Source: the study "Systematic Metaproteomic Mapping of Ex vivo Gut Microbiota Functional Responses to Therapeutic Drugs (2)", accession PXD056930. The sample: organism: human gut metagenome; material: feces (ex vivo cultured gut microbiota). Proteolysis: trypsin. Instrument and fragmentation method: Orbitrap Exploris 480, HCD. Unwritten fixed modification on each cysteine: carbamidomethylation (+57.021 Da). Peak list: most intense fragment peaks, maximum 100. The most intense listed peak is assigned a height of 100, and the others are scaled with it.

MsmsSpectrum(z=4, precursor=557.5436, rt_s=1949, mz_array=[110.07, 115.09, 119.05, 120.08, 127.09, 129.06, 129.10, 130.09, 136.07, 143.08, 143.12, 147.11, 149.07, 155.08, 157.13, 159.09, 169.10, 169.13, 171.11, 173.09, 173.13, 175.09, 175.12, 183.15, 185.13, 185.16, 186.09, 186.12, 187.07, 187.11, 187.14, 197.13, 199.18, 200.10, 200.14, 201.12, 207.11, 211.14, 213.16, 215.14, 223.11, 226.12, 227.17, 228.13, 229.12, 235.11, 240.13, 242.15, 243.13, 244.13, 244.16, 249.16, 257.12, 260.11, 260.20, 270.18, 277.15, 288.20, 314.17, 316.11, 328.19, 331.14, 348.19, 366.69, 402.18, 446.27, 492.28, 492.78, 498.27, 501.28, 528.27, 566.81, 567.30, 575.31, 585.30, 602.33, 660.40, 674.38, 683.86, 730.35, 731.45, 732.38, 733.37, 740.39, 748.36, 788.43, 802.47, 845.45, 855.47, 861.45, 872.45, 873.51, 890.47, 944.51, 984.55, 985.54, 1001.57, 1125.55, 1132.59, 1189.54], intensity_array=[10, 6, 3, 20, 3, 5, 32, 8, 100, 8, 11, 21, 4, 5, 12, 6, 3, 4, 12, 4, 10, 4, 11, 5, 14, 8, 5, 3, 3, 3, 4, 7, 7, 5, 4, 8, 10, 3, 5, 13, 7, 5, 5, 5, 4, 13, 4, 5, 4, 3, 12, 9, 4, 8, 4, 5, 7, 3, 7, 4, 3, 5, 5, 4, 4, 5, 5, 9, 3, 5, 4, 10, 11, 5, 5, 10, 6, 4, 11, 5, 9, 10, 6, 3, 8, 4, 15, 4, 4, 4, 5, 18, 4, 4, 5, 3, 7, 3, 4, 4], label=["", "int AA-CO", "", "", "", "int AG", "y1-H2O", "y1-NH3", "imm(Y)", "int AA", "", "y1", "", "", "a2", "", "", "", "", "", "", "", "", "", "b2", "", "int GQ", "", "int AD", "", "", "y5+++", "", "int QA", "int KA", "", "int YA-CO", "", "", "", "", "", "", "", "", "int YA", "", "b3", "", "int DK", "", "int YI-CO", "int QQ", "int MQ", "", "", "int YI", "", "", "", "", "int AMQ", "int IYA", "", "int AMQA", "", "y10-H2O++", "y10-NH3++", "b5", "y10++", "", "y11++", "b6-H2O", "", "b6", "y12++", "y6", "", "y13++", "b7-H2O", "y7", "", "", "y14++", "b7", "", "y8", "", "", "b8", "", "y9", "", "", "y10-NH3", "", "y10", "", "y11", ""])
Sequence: IAGQQSYIYAMQAAAADKAKK, probability 0.99
Modifications: none
Calculated mass: 2226.1467 Da
Error: -0.6 ppm
Matched intensity: 59%
Backbone bonds with an ion: 15 of 20
Neutral mass: 2226.145 Da